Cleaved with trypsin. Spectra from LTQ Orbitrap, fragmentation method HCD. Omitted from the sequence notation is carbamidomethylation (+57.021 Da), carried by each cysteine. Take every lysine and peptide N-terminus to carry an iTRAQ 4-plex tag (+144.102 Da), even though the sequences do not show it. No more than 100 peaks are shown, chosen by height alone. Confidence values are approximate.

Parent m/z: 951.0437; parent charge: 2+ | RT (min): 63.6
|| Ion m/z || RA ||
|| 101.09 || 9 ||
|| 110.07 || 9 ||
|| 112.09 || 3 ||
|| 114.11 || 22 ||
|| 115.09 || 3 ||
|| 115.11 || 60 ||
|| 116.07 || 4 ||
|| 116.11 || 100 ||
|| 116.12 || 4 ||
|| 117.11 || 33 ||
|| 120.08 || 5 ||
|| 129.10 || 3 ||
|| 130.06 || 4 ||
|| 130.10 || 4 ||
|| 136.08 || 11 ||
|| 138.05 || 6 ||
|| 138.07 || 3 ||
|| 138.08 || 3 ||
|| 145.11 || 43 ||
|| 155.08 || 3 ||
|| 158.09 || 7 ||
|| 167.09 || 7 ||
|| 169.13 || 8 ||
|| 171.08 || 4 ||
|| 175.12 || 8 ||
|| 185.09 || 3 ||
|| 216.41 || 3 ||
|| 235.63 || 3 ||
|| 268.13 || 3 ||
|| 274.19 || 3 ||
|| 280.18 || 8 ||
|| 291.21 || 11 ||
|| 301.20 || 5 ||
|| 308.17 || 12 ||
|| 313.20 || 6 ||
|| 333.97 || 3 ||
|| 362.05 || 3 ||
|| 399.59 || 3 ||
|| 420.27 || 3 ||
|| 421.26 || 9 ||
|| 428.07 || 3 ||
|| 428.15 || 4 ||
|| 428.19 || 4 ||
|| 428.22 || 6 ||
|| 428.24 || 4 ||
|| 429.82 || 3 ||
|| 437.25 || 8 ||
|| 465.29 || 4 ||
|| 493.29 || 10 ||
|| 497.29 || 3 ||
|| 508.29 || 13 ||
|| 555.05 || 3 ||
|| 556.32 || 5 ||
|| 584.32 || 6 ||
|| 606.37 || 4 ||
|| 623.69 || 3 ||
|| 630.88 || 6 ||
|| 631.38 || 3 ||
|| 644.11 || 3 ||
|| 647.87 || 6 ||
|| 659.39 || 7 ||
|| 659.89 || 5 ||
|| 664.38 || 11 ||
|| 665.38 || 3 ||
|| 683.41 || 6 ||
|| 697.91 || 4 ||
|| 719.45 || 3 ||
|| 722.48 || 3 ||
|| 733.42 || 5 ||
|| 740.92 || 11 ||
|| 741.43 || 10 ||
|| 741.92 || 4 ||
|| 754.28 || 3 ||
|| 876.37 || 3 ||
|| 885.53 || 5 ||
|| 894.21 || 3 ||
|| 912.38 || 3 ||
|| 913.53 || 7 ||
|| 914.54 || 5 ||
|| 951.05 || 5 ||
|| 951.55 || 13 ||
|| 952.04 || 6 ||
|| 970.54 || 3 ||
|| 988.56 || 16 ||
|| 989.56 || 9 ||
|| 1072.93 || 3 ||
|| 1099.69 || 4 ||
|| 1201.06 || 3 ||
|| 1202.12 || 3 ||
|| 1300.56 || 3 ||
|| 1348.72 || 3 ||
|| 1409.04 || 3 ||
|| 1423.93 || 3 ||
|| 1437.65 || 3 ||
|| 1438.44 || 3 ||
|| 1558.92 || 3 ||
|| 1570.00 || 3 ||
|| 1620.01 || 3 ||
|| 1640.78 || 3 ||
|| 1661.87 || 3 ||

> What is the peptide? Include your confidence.
* YIYGKPVQGVAYVR 99%

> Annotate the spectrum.
y1 175.12 | y2 274.19 | y3 437.25 | y4 508.29 | y6 664.38 | y9 988.56 | y10²⁺ 630.88 | y11²⁺ 659.39 | y12²⁺ 740.92 | b1 308.17 | b2 421.26 | b3 584.32 | b5 913.53 | b9²⁺ 647.87 | y1-NH3 158.09 | a1 280.18 | a3 556.32 | prec²⁺ 951.05 | int YGK 493.29 | int IYGK 606.37 | imm R-NH3 112.09 | imm Y 136.08 | cleaved tag 145.11 | reporter 114.11 | reporter 115.11 | reporter 116.11 | reporter 116.12 | reporter 117.11 | y10²⁺+i 631.38 | y11²⁺+i 659.89 | y6+i 665.38 | y12²⁺+i 741.43 | y12²⁺+2i 741.92 | b5+i 914.54 | y9+i 989.56

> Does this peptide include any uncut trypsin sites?
None were missed.

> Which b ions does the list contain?
b1, b2, b3, b5 and b9.

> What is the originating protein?
Complement C4-A (C4A, P0C0L4), residues 270 to 283; the same sequence is also encoded elsewhere (other genes: 1).